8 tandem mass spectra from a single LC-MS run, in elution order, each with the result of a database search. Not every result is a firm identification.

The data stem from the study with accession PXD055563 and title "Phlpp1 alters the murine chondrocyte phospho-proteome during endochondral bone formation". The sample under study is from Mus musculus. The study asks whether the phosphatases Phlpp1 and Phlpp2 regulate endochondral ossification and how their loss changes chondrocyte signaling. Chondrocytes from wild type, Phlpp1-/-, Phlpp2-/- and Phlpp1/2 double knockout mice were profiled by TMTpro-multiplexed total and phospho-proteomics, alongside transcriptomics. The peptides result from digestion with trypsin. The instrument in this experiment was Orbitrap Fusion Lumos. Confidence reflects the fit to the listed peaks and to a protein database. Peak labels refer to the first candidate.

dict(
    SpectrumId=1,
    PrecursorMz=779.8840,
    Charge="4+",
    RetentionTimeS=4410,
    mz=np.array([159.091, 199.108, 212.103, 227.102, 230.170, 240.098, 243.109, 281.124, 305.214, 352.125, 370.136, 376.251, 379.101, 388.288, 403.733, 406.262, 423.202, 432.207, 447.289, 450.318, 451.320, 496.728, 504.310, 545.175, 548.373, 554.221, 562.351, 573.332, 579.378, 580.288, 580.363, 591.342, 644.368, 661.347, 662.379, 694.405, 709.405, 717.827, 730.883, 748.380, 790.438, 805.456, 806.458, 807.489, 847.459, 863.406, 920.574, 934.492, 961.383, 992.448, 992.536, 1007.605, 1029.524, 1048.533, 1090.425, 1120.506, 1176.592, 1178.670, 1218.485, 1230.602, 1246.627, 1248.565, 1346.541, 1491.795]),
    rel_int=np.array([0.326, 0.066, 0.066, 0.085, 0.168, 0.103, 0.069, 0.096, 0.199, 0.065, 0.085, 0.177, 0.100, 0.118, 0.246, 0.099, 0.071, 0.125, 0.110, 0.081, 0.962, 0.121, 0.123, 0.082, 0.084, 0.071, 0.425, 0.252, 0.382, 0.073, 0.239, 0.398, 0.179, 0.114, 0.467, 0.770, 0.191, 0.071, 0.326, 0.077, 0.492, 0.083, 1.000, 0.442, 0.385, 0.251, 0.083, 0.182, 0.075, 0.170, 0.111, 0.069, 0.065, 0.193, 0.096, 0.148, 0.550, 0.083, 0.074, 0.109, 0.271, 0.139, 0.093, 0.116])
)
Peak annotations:
* 451.320 = y1
* 579.378 = y2
* 694.405 = y3
* 807.489 = y4
* 920.574 = y5
* 1007.605 = y6
* 1178.670 = y8
* 1491.795 = y11
* 376.251 = b1
* 447.289 = b2
* 504.310 = b3
* 591.342 = b4
* 662.379 = b5
* 790.438 = b6
* 847.459 = b7
* 934.492 = b8
* 1048.533 = b9
* 1176.592 = b10
* 562.351 = y2-NH3
* 573.332 = b4-H2O
* 644.368 = b5-H2O
* 1230.602 = b11-NH3
* 212.103 = int(PN)
* 243.109 = int(NQ)
* 379.101 = int(PNS(+79.97))
* 305.214 = cleaved tag
Proposed peptide: (+304.21)-AAGSAQGSNQAPNS(+79.97)PSEGNSLLDQK(+304.21)
Estimated confidence: 95%
Also possible: none close
Chemical formula: C113[13C]14H209N34[15N]4O50P; Calculated monoisotopic mass: 3115.5068 Da; Order not fixed by the main ion series: A11-S14, P15-E17, G18-N19

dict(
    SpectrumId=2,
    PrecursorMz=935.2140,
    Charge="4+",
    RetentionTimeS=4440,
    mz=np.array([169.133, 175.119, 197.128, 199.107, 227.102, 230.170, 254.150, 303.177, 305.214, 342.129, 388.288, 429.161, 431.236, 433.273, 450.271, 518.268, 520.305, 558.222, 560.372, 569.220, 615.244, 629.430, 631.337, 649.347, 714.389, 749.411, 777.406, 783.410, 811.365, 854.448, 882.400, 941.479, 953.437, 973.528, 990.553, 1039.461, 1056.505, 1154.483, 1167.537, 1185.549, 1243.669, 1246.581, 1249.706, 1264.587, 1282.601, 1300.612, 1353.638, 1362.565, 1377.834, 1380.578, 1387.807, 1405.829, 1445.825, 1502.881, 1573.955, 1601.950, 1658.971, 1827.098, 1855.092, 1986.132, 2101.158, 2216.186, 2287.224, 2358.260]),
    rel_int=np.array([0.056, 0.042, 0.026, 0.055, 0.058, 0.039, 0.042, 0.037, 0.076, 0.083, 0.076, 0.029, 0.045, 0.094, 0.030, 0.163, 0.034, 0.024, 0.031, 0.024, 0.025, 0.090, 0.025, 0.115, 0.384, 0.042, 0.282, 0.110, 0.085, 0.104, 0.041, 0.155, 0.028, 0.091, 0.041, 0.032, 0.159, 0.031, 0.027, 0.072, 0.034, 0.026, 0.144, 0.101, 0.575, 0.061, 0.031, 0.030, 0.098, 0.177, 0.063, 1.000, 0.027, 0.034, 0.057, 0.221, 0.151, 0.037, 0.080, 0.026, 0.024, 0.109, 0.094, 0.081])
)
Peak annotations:
* 175.119 = y1
* 303.177 = y2
* 431.236 = y3
* 518.268 = y4
* 714.389 = y6
* 1039.461 = y9
* 1154.483 = y10
* 1380.578 = y12
* 433.273 = b1
* 520.305 = b2
* 649.347 = b3
* 777.406 = b4
* 973.528 = b6
* 1405.829 = b7
* 1502.881 = b8
* 1601.950 = b9
* 1658.971 = b10
* 1855.092 = b12
* 1986.132 = b13
* 2101.158 = b14
* 2216.186 = b15
* 2287.224 = b16
* 2358.260 = b17
* 783.410 = y7-H3PO4
* 854.448 = y8-H3PO4
* 941.479 = y9-H3PO4
* 1056.505 = y10-H3PO4
* 1185.549 = y11-H3PO4
* 1282.601 = y12-H3PO4
* 1362.565 = y12-H2O
* 1353.638 = y13-H3PO4
* 631.337 = b3-H2O
* 1387.807 = b7-H2O
* 749.411 = a4
* 1377.834 = a7
* 1573.955 = a9
* 1827.098 = a12
* 169.133 = int(PV-CO)
* 197.128 = int(PV)
* 199.107 = int(PE-CO)
* 227.102 = int(PE)
* 254.150 = int(PVG)
* 342.129 = int(PED)
* 429.161 = int(PEDS)
* 450.271 = int(PVGPV)
* 558.222 = int(PVMDD)
* 629.430 = int(PVK(+304.21))
* 305.214 = cleaved tag
Proposed peptide: (+304.21)-QSEQPVK(+304.21)PVGPVMDDAAPEDSAS(+79.97)PVSQQR
Estimated confidence: 99%
Also possible: none close
Chemical formula: C143[13C]14H256N39[15N]4O57PS; Calculated monoisotopic mass: 3736.8265 Da; Order not fixed by the main ion series: P5-V6, P11-V12, P18-E19, S21-S23, P24-V25

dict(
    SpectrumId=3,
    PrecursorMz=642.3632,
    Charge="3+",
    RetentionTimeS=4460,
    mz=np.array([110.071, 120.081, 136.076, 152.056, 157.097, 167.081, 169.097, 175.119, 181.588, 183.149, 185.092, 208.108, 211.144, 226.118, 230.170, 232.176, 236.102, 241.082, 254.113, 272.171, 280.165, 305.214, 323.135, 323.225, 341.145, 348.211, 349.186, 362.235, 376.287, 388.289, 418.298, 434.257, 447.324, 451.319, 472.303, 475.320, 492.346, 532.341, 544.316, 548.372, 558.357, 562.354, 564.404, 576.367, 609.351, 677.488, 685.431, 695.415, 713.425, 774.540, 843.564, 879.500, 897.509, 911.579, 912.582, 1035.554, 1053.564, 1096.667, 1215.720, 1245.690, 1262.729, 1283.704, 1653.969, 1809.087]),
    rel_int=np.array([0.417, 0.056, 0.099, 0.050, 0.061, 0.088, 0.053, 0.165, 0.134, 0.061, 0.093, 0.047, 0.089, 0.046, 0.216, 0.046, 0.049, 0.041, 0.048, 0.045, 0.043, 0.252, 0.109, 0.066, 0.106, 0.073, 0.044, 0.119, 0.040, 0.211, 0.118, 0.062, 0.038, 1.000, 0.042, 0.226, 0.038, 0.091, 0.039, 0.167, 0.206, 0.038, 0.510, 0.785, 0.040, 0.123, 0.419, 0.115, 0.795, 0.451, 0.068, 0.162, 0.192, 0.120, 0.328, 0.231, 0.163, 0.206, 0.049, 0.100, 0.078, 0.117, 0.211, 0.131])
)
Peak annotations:
* 451.319 = y1
* 564.404 = y2
* 677.488 = y3
* 774.540 = y4
* 362.235 = b1
* 475.320 = b2
* 576.367 = b3
* 713.425 = b4
* 897.509 = b6
* 843.564 = y5-H3PO4
* 558.357 = b3-H2O
* 695.415 = b4-H2O
* 348.211 = b4-H2O^2
* 879.500 = b6-H2O
* 1053.564 = b8-H3PO4
* 447.324 = a2
* 548.372 = a3
* 685.431 = a4
* 157.097 = int(PS-CO)
* 167.081 = int(PS-H2O)
* 183.149 = int(PL-CO)
* 185.092 = int(PS)
* 211.144 = int(PL)
* 110.071 = H immonium
* 305.214 = cleaved tag
Proposed peptide: (+304.21)-GLTHPSSS(+79.97)PLLK(+304.21)
Estimated confidence: 90%
Also possible: (+304.21)-GLTHPSS(+79.97)SPLLK(+304.21) (10%)
These differ only in where the modification sits.
Chemical formula: C71[13C]14H144N17[15N]4O26P; Calculated monoisotopic mass: 1924.0680 Da; Order not fixed by the main ion series: P5-S6, S7-S8

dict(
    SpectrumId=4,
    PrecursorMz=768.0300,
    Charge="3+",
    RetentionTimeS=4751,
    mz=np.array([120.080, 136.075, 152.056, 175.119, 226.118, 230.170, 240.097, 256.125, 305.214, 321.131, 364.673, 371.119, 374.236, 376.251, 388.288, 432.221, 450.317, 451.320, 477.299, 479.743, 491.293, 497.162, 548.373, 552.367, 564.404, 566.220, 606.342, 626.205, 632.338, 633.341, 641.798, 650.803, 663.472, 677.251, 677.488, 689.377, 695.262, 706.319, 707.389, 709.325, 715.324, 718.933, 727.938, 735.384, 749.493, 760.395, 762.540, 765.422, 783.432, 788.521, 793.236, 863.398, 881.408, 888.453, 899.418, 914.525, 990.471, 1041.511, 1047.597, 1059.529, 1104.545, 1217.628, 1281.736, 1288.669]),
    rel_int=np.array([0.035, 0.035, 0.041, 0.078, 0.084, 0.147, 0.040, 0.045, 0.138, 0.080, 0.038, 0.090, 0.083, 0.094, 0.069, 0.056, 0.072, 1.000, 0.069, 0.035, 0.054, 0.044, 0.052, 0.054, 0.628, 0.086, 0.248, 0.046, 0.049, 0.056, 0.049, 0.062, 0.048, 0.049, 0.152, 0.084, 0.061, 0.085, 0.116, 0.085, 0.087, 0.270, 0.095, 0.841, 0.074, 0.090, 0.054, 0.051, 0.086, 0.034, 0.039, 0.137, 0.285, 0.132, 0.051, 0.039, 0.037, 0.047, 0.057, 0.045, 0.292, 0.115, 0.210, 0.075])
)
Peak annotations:
* 451.320 = y1
* 564.404 = y2
* 677.488 = y3
* 376.251 = b1
* 477.299 = b2
* 606.342 = b3
* 735.384 = b4
* 788.521 = y4-H2O
* 1047.597 = y7-H3PO4
* 1059.529 = b8-H3PO4
* 707.389 = a4
* 305.214 = cleaved tag
Proposed peptide: (+304.21)-ATEEPS(+79.97)GTGS(+79.97)DELIK(+304.21)
Estimated confidence: 90%
Also possible: (+304.21)-ATEEPSGT(+79.97)GS(+79.97)DELIK(+304.21) (5%)
These differ only in where the modification sits.
Chemical formula: C79[13C]14H156N18[15N]4O40P2; Calculated monoisotopic mass: 2301.0676 Da; Order not fixed by the main ion series: P5-E12

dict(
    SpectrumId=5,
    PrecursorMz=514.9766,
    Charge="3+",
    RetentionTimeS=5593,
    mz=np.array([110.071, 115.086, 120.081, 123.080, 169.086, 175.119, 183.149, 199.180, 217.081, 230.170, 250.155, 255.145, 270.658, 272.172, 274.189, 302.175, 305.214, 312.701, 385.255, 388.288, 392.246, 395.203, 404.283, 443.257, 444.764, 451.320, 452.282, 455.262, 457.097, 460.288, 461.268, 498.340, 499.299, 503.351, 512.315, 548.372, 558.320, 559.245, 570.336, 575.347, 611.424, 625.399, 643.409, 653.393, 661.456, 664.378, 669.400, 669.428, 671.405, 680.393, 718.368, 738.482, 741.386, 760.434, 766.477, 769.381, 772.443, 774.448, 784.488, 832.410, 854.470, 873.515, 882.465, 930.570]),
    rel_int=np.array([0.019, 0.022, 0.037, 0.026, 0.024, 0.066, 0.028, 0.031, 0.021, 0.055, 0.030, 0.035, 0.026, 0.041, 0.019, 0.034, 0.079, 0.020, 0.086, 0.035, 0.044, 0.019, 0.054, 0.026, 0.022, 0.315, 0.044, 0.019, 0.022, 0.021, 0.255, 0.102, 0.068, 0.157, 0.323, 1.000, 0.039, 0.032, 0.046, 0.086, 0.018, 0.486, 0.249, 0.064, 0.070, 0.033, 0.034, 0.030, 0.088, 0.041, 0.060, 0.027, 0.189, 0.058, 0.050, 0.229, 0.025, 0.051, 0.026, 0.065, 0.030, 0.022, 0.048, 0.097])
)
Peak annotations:
* 451.320 = y1
* 548.372 = y2
* 661.456 = y3
* 392.246 = b1
* 559.245 = b2
* 769.381 = b4
* 882.465 = b5
* 461.268 = b2-H3PO4
* 558.320 = b3-H3PO4
* 671.405 = b4-H3PO4
* 784.488 = b5-H3PO4
* 741.386 = a4
* 854.470 = a5
* 305.214 = cleaved tag
Proposed peptide: (+304.21)-SS(+79.97)PIILPK(+304.21)
Estimated confidence: 99%
Also possible: none close
Chemical formula: C56[13C]14H122N11[15N]4O20P; Calculated monoisotopic mass: 1541.9079 Da; Order not fixed by the main ion series: P3-I4

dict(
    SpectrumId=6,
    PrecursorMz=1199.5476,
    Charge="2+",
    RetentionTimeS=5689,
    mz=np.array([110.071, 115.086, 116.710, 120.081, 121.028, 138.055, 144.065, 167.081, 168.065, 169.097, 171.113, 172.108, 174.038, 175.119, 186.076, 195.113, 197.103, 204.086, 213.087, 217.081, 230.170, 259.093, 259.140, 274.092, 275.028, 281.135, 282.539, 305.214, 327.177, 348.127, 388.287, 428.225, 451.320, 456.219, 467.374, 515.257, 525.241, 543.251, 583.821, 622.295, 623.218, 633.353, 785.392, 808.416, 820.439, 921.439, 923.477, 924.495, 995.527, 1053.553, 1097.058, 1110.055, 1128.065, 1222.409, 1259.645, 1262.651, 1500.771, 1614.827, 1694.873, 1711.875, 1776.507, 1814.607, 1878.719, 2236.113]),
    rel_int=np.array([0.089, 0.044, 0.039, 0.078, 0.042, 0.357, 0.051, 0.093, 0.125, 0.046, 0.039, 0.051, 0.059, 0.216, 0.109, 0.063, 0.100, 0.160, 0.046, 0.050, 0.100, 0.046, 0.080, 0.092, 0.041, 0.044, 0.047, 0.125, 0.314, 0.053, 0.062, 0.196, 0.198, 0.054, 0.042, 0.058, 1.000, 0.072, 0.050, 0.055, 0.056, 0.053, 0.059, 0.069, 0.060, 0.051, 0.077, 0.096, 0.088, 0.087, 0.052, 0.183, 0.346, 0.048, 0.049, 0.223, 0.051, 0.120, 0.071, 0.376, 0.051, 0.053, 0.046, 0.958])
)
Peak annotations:
* 175.119 = y1
* 924.495 = y8
* 995.527 = y9
* 327.177 = b3
* 456.219 = b4
* 543.251 = b5
* 921.439 = b9
* 259.140 = y2-NH3
* 525.241 = b5-H2O
* 622.295 = b6-H2O
* 428.225 = a4
* 515.257 = a5
* 120.081 = F immonium
Proposed peptide: (+42.01)-AGRESPPPSAPS(+79.97)M(+15.99)APISFGFTR
Estimated confidence: 60%
Also possible: (+42.01)-AGRES(+79.97)PPPSAPSM(+15.99)APISFGFTR (25%)
These differ only in where the modification sits.

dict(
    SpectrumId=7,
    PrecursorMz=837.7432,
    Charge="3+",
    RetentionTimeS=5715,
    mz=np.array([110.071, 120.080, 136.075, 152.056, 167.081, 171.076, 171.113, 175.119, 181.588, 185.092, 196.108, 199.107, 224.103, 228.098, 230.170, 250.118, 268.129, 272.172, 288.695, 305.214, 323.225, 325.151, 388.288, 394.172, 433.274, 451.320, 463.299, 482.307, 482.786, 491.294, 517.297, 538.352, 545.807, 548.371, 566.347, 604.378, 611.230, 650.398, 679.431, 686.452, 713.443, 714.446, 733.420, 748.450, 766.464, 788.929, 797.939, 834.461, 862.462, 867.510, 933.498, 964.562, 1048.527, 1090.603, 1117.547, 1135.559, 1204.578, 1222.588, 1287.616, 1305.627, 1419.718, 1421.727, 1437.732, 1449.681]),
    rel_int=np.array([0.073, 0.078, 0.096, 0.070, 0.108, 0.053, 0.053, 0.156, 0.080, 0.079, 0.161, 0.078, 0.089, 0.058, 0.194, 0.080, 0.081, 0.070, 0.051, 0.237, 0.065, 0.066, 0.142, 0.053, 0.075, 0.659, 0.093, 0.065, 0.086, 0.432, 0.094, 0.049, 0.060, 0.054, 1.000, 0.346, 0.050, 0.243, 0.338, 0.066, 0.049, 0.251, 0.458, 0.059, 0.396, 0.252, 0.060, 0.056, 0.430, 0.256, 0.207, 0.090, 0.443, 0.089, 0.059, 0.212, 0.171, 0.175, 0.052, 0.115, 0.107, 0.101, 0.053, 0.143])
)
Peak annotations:
* 451.320 = y1
* 566.347 = y2
* 679.431 = y3
* 766.464 = y4
* 867.510 = y5
* 964.562 = y6
* 482.786 = y6^2
* 491.294 = b1
* 604.378 = b2
* 733.420 = b3
* 862.462 = b4
* 933.498 = b5
* 1048.527 = b6
* 1135.559 = b7
* 1222.588 = b8
* 748.450 = y4-H2O
* 517.297 = y7-H3PO4^2
* 1090.603 = y8-H3PO4
* 545.807 = y8-H3PO4^2
* 1117.547 = b7-H2O
* 1204.578 = b8-H2O
* 1305.627 = b9-H2O
* 1449.681 = b11-H3PO4
* 463.299 = a1
* 171.113 = int(PT-CO)
* 199.107 = int(PT)
* 305.214 = cleaved tag
Proposed peptide: (+304.21)-WLEEADSSTGS(+79.97)PTSIDK(+304.21)
Estimated confidence: 98%
Also possible: none close
Chemical formula: C93[13C]14H170N21[15N]4O41P; Calculated monoisotopic mass: 2510.2075 Da; Order not fixed by the main ion series: T9-S11

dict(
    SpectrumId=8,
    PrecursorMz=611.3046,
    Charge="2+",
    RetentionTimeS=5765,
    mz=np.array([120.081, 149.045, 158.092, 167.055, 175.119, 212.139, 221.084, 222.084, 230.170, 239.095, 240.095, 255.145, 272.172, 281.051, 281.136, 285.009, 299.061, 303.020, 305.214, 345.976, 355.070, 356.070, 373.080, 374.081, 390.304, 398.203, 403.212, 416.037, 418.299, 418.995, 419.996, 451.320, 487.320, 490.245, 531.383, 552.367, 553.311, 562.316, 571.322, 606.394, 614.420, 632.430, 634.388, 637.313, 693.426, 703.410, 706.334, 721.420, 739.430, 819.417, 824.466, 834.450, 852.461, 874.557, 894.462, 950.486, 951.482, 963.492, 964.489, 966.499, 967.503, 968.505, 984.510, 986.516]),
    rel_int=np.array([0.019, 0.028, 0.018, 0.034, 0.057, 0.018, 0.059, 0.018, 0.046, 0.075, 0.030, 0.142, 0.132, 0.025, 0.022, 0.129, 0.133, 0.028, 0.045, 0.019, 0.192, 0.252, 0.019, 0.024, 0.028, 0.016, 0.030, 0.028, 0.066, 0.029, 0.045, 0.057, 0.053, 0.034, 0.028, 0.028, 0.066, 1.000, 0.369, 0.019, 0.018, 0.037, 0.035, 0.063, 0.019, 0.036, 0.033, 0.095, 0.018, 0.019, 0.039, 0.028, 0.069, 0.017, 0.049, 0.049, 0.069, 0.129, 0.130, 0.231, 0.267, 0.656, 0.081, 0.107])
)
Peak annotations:
* 175.119 = y1
* 272.172 = y2
* 403.212 = y3
* 490.245 = y4
* 637.313 = y5
* 418.299 = b1
* 158.092 = y1-NH3
* 255.145 = y2-NH3
* 706.334 = y6-H3PO4
* 487.320 = b2-H3PO4
* 634.388 = b3-H3PO4
* 721.420 = b4-H3PO4
* 852.461 = b5-H3PO4
* 390.304 = a1
* 562.316 = parent-H3PO4^2
* 120.081 = F immonium
* 305.214 = cleaved tag
Proposed peptide: (+304.21)-LS(+79.97)FSMPR
Estimated confidence: 99%
Also possible: none close
Chemical formula: C45[13C]7H86N11[15N]2O16PS; Calculated monoisotopic mass: 1220.5949 Da; Order not fixed by the main ion series: none